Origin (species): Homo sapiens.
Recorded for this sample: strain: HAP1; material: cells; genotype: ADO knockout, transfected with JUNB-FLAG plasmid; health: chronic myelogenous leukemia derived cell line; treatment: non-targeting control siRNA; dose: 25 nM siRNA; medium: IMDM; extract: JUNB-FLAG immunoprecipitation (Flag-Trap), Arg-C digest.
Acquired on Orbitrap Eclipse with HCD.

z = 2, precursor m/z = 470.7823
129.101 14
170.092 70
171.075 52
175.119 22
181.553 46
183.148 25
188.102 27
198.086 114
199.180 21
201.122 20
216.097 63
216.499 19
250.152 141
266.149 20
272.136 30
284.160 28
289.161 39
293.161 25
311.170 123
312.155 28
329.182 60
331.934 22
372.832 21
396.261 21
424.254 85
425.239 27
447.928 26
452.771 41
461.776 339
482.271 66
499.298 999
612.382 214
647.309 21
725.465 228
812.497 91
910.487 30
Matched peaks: 175.119 = y1 | 289.161 = y2 | 499.298 = y4 | 250.152 = y4^2+ | 612.382 = y5 | 725.465 = y6 | 812.497 = y7 | 216.097 = b2 | 329.182 = b3 | 272.136 = y2-17 | 482.271 = y4-17 | 198.086 = b2-18 | 311.170 = b3-18 | 312.155 = b3-17 | 424.254 = b4-18 | 425.239 = b4-17 | 188.102 = a2 | 461.776 = precursor-18^2+ | 201.122 = SL internal
Matches:
  QSLLPINR, 0.99
Calculated mass: 939.5502 Da | Explained intensity: 84% | Backbone bonds with an ion: 6 of 7 | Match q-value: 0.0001 | Organism: Homo sapiens | Observed mass: 939.550 Da | Order not shown by the fragments: P5-I6